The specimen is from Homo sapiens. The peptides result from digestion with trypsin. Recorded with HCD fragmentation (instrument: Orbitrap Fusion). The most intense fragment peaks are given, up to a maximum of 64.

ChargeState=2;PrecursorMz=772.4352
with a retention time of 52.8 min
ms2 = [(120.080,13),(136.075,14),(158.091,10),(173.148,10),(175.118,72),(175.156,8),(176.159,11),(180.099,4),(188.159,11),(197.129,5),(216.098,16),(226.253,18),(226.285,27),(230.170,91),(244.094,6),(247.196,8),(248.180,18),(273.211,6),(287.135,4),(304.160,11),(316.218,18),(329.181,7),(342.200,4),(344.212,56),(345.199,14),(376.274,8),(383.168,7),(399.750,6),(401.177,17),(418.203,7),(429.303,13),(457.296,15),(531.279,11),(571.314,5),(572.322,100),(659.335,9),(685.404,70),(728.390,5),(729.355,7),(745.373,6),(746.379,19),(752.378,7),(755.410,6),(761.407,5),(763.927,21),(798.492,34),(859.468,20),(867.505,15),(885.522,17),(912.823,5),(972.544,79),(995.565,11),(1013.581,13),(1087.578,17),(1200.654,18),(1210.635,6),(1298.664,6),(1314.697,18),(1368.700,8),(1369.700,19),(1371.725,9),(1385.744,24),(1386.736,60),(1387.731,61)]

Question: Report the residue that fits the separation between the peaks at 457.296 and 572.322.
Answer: The separation is 115.026, consistent with aspartate (D) at residue mass 115.027.

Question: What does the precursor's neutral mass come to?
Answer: 1542.856 Da [(m/z − 1.00728) × 2].

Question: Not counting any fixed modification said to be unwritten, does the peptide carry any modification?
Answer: Yes, as follows: a TMT 6/10/11-plex tag on the N-terminus.

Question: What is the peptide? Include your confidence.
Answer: [TMT6plex]-NLDLLSQLNER, 99%

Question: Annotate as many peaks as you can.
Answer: 572.322 -> b3 | 230.170 -> tag ion | 972.544 -> y8 | 175.118 -> y1 | 685.404 -> b4 | 344.212 -> b1 | 798.492 -> b5 | 763.927 -> precursor-NH3++ | 859.468 -> y7 | 746.379 -> y6 | 316.218 -> a1 | 1200.654 -> y10 | 885.522 -> b6 | 1087.578 -> y9 | 401.177 -> y3-NH3 | 216.098 -> int. SQ | 867.505 -> b6-H2O | 457.296 -> b2 | 429.303 -> a2 | 1013.581 -> b7 | 304.160 -> y2 | 995.565 -> b7-H2O | 158.091 -> y1-NH3 | 329.181 -> int. LSQ | 418.203 -> y3 | 729.355 -> y6-NH3 | 244.094 -> int. NE | 342.200 -> int. LDL | 287.135 -> y2-NH3

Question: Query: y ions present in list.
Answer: y1, y2, y3, y6, y7, y8, y9 and y10.

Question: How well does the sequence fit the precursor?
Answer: We calculate m/z 772.4357, so the error is -0.7 ppm.

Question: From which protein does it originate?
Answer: Rab5 GDP/GTP exchange factor (RABGEF1, Q9UJ41), residues 413 to 423.